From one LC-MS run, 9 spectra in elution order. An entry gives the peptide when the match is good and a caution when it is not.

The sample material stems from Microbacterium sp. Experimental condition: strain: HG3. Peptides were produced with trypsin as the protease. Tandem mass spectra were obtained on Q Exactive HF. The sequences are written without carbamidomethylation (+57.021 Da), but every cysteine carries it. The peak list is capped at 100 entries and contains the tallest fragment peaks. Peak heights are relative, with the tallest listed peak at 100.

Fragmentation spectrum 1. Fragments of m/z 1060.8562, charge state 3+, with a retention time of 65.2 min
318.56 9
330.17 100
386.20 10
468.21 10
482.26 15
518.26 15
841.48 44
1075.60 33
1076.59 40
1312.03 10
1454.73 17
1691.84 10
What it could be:
* TVELGPPSADKMFDHVYSEPHPLIDQQK at M+2: tentative
Precursor neutral mass: 3179.547 Da (M+2 peak)
Ion assignments: {"y4": 518.26, "y7": 841.48, "y9": 1075.60, "y12": 1454.73, "b3": 330.17, "y3-17": 386.20, "b5-18": 482.26, "y9 iso1": 1076.59}

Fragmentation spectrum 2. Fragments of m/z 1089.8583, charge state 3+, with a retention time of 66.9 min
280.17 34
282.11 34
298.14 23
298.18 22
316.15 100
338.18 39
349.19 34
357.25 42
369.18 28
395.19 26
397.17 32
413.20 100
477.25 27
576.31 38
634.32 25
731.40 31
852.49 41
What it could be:
* SIDPSLDEGVYTQFRGPHYETPAEVQMAK at M+2: tentative
Precursor neutral mass: 3266.553 Da (M+2 peak)
Ion assignments: {"y3": 349.19, "y4": 477.25, "y5": 576.31, "b3": 316.15, "b4": 413.20, "b3-18": 298.14, "b4-18": 395.19, "int PSL-18": 280.17, "int PSL": 298.18}

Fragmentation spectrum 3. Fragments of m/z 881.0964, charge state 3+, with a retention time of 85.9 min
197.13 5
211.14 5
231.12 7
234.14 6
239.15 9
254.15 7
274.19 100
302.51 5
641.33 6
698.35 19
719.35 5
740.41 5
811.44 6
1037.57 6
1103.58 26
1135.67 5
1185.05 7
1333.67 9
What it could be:
* VRTPEDLDRAVEFYTELGCDVR at M+1: tentative
Precursor neutral mass: 2640.267 Da (M+1 peak)
Ion assignments: {"y2": 274.19, "y6": 719.35, "b6": 698.35, "b7": 811.44, "b2-17": 239.15}

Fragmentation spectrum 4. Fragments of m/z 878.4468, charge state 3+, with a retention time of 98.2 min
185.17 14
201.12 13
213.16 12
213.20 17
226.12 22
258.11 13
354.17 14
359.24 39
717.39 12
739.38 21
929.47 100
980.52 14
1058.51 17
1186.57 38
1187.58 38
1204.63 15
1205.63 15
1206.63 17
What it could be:
* YSIEQPLVLGGAFAGAEPDQTEALR at M+1: tentative
Precursor neutral mass: 2632.319 Da (M+1 peak)
Ion assignments: {"y3": 359.24, "y6": 717.39, "y8": 929.47, "y9": 1058.51, "y11": 1186.57, "int LV-28": 185.17, "int SI": 201.12, "int LV": 213.16, "int QP": 226.12, "int EQ": 258.11, "y11 iso1": 1187.58}

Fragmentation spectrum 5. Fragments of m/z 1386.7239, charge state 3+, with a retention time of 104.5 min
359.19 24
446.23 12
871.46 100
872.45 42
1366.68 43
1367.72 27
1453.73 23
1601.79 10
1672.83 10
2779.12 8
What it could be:
* IKVGTLTLNRNPENFFAQIEQAAFSPGNQVPGTGISPDK at M+2: tentative
Precursor neutral mass: 4157.150 Da (M+2 peak)
Ion assignments: {"y3": 359.19, "y4": 446.23, "y9": 871.46, "y14": 1366.68, "y15": 1453.73}

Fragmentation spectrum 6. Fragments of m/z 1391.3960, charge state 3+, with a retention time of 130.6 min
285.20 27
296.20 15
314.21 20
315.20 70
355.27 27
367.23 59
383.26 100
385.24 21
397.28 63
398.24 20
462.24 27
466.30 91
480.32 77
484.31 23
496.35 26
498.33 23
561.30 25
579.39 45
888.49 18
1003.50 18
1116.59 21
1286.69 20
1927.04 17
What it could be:
* VLAVLTPEDFGEQNVQAFGLDKGENIVAVIDVLDVM(+15.99)PAK at M+2: leaning
* VLAVLTPEDFGEQN(+0.98)VQAFGLDKGENIVAVIDVLDVM(+15.99)PAK at M+1: doubtful
* VLAVLTPEDFGEQNVQAFGLDKGEN(+0.98)IVAVIDVLDVM(+15.99)PAK at M+1: doubtful
Precursor neutral mass: 4171.166 Da (M+2 peak)
Ion assignments for the first candidate: {"y3": 315.20, "y4": 462.24, "y5": 561.30, "y8": 888.49, "y9": 1003.50, "y10": 1116.59, "y12": 1286.69, "y18": 1927.04, "b4": 383.26, "b5": 496.35, "y4-64": 398.24, "b6-18": 579.39, "a4": 355.27, "int VLT-18": 296.20, "int VLT": 314.21, "int AVLT": 385.24, "int LAVL": 397.28}

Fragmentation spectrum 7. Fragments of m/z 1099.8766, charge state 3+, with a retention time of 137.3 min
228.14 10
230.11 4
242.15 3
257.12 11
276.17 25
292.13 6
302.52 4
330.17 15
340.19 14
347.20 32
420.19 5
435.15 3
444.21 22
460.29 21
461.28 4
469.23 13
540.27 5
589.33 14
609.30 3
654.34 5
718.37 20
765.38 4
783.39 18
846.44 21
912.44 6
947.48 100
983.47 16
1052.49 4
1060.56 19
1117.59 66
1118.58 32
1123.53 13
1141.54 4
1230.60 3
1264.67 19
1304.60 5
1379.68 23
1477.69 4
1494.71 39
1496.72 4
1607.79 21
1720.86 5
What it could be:
* SELNPLEEASAYQQLLEDFGITQEELATR at M+3: fairly confident
Precursor neutral mass: 3296.608 Da (M+3 peak)
Ion assignments: {"y2": 276.17, "y3": 347.20, "y4": 460.29, "y5": 589.33, "y6": 718.37, "y7": 846.44, "y8": 947.48, "y9": 1060.56, "y10": 1117.59, "y11": 1264.67, "y12": 1379.68, "b3": 330.17, "b4": 444.21, "b6": 654.34, "b7": 783.39, "b8": 912.44, "b9": 983.47, "b11": 1141.54, "b12": 1304.60, "b7-18": 765.38, "b10-18": 1052.49, "b11-18": 1123.53, "int LN": 228.14, "int TQ": 230.11, "int QL": 242.15, "int QQ": 257.12, "int YQ": 292.13, "int PLE": 340.19, "int YQQ": 420.19, "int PLEE": 469.23, "int PLEEA": 540.27}

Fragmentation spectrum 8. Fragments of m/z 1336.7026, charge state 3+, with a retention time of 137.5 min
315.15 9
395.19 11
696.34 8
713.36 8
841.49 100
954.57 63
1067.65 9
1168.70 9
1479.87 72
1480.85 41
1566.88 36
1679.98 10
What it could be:
* WQLEGVTVIDPATTWIDDDATLSPDVTILPNTQILR at M+1: fairly confident
Precursor neutral mass: 4007.086 Da (M+1 peak)
Ion assignments: {"y7": 841.49, "y8": 954.57, "y9": 1067.65, "y10": 1168.70, "y13": 1479.87, "y14": 1566.88, "y15": 1679.98, "b2": 315.15, "b6": 713.36, "b6-17": 696.34}

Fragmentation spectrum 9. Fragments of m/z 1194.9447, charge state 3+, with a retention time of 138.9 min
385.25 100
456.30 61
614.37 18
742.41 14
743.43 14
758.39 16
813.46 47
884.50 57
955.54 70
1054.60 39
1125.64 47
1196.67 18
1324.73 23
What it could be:
* GAEVADELGGLFVAADVTNAEEVQAAVAAAQSAAPLR at M+1: fairly confident
Precursor neutral mass: 3581.812 Da (M+1 peak)
Ion assignments: {"y3": 385.25, "y4": 456.30, "y6": 614.37, "y7": 742.41, "y8": 813.46, "y9": 884.50, "y10": 955.54, "y11": 1054.60, "y12": 1125.64, "y13": 1196.67, "y14": 1324.73}